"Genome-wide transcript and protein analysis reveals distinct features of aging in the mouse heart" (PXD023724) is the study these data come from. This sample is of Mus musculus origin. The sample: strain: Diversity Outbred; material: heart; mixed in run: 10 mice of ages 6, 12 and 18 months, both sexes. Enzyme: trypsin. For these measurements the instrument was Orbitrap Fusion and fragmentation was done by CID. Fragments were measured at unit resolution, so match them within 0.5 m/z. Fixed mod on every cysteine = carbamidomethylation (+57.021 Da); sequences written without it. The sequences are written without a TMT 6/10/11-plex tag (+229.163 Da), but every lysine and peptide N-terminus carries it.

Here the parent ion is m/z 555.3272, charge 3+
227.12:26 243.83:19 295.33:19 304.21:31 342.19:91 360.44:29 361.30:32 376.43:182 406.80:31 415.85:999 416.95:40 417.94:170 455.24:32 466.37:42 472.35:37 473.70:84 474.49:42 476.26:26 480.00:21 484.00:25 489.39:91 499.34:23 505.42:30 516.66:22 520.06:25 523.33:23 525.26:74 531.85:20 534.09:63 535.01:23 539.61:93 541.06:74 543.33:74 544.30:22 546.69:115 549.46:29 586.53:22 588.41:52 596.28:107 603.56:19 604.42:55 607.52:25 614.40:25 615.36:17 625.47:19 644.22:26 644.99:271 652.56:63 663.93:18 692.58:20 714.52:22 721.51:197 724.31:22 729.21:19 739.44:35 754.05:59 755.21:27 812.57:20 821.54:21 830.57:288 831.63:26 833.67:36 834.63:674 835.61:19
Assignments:
376.43 → y1
489.39 → y2
604.42 → y3
830.57 → y5
415.85 → y5 2+
607.52 → b3
721.51 → b4
834.63 → b5
417.94 → b5 2+
644.99 → b9 2+
831.63 → y5 isotope
835.61 → b5 isotope
Candidate sequences: {"YTINIPEDLK": "99%"}
Mods: only the fixed ones
Precursor mass error: -0.0 ppm
Share of listed intensity explained: 60%
Cleavages seen: 6 of 9
Protein match: Cytoplasmic aconitate hydratase (Aco1, P28271)
Organism: Mus musculus
Order not fixed by the main ion series: Y1-I3, P6-E7